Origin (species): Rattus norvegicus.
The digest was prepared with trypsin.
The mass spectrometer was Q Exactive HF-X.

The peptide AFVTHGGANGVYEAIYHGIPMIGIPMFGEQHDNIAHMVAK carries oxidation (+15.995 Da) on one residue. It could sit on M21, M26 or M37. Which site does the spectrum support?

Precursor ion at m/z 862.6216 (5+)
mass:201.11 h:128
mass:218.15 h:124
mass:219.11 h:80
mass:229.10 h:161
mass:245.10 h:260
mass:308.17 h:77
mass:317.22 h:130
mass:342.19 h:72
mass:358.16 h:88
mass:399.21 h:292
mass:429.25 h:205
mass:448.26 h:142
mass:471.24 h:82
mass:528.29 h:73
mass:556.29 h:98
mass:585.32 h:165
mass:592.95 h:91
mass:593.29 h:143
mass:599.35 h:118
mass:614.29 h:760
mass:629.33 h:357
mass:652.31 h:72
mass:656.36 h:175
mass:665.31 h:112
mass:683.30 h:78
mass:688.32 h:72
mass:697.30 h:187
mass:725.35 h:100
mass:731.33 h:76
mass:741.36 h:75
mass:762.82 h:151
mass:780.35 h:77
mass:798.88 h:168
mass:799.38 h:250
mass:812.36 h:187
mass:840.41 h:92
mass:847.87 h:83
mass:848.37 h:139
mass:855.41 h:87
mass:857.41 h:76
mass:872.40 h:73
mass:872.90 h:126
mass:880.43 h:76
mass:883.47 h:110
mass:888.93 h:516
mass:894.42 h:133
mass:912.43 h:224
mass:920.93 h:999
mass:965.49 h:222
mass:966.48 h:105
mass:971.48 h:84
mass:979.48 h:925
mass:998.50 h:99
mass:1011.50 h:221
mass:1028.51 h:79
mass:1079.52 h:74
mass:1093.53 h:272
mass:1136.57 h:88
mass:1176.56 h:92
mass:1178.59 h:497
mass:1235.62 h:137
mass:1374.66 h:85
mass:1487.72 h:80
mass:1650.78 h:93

M26 is the modified position, so the peptide reads AFVTHGGANGVYEAIYHGIPMIGIPM(+15.99)FGEQHDNIAHMVAK. Ion(s) y16+++ at 614.29, y16++ at 920.93 and b23++ at 1178.59: match for M26, no match for M21. With the modification on M26 there is a fit to y5 at 585.32, y6 at 656.36 and y14++ at 798.88; with it on M37 there is not.

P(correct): 0.99
Fragment assignments:
218.15  y2
219.11  b2
229.10  internal PM
308.17  internal HGI
317.22  y3
448.26  y4
528.29  a5
556.29  b5
585.32  y5
614.29  y16+++
652.31  b13++
656.36  y6
688.32  y12-NH3++
725.35  y13++
741.36  b8
798.88  y14++
799.38  y14++ 13C
855.41  b9
872.40  y15++
872.90  y15++ 13C
883.47  y8
888.93  y16-CH4SO++
894.42  b17++
912.43  b10
920.93  y16++
979.48  b19++
998.50  y9
1011.50  b11
1093.53  b21++
1176.56  y21++
1178.59  b23++
1374.66  b14
1487.72  b15
1650.78  b16